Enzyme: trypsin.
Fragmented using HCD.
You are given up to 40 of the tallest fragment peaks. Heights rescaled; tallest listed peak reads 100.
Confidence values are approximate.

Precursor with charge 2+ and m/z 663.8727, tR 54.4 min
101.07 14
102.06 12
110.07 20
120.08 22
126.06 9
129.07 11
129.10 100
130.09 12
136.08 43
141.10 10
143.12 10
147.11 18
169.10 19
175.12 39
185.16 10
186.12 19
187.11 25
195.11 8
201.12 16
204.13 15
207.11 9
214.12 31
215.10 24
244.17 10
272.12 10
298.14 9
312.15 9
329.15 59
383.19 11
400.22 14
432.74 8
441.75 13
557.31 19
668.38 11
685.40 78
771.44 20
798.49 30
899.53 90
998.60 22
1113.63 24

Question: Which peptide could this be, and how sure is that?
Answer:
- GGVDVTLPRVEGK (prob. 0.99)

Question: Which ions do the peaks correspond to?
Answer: 147.11: y_1 +K; 204.13: y_2 +G; 685.40: y_6; 798.49: y_7 +L; 899.53: y_8 +T; 998.60: y_9 +V; 1113.63: y_10 +D; 214.12: b_3 +GGV; 329.15: b_4 +D; 129.10: y_1-H2O; 130.09: y_1-NH3; 187.11: y_2-NH3; 668.38: y_6-NH3; 186.12: a_3; 201.12: internal VT; 215.10: internal VD; 272.12: internal GVD; 102.06: imm E

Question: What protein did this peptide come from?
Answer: Neuroblast differentiation-associated protein AHNAK (AHNAK, Q09666), residues 585 to 597.

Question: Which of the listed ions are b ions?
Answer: b3 and b4.